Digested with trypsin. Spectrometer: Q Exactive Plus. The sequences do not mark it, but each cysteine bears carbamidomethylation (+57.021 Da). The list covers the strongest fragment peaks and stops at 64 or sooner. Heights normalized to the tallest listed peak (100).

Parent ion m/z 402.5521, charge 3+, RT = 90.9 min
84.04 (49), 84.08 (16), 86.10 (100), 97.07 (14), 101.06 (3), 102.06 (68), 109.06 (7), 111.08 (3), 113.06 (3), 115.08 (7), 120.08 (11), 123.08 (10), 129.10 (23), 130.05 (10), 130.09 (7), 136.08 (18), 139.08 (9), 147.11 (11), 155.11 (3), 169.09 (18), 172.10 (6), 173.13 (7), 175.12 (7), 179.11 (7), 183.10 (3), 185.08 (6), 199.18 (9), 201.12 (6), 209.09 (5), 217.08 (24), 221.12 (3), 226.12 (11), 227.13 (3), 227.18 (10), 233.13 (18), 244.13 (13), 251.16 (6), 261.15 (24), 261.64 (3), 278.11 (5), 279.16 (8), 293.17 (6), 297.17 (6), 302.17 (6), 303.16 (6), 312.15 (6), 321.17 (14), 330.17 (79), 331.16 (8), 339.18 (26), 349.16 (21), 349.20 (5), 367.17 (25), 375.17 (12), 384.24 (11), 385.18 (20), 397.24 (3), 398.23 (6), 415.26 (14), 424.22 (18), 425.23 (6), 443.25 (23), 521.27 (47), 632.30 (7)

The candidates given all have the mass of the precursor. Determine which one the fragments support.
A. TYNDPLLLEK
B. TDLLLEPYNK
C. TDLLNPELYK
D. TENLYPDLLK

Answer: B
Matched b and y ion counts: 1 for A, 7 for B, 4 for C and 1 for D.

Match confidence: firm, 99%
Marked peaks: L/I immonium = 86.10, b3 = 330.17, E immonium = 102.06, E-H2O immonium = 84.04, y4 = 521.27, y2 = 261.15, b2 = 217.08, y1-H2O = 129.10, b4 = 443.25, y3 = 424.22, Y immonium = 136.08, K-NH3 immonium = 84.08, a4 = 415.26, y2-NH3 = 244.13, int. PYN = 375.17, y1 = 147.11, int. LL = 227.18, int. LL-CO = 199.18, y1-NH3 = 130.09, y5-H2O = 632.30, b3-H2O = 312.15, b4-H2O = 425.23, a3 = 302.17, int. YN = 278.11